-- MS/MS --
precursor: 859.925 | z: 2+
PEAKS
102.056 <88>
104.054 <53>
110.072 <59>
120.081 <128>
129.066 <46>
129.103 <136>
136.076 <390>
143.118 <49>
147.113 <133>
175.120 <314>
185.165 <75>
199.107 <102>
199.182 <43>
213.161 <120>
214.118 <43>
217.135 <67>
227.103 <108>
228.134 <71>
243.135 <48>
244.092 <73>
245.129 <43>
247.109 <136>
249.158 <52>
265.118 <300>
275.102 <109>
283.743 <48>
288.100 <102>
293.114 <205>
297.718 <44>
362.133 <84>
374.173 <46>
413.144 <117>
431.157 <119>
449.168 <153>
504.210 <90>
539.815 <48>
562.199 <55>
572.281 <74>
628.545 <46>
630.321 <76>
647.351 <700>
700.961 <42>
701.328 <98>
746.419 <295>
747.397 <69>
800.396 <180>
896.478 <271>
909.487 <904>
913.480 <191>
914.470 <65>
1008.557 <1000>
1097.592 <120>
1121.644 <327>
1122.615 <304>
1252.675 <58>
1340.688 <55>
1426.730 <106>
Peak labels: 175.120 [y1]; 647.351 [y5]; 746.419 [y6]; 909.487 [y7]; 1008.557 [y8]; 1121.644 [y9]; 1252.675 [y10]; 1426.730 [y12]; 293.114 [b2]; 630.321 [y5-17]; 275.102 [b2-18]; 362.133 [b3-18]; 449.168 [b4-18]; 102.056 [a1]; 265.118 [a2]; 185.165 [int IV-28]; 199.107 [int PE-28]; 213.161 [int IV]; 227.103 [int PE]; 374.173 [int PEF]; 104.054 [immonium M]; 120.081 [immonium F]; 136.076 [immonium Y]
Proposed sequence: EYSSMIVYVPEFVR (confidence 0.99)
Mods: none
Chemical formula: C80H119N17O23S
Intensity explained: 65%
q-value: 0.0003
Source protein: Replicative helicase loader DnaI (dnaI, P06567)
Precursor neutral mass: 1717.835 Da

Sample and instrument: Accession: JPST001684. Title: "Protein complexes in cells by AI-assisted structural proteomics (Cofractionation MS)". Derived from Bacillus subtilis subsp. subtilis str. 168. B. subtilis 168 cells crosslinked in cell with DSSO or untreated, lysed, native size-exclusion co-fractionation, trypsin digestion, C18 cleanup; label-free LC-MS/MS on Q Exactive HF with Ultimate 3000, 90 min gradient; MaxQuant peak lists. For digestion, trypsin was used.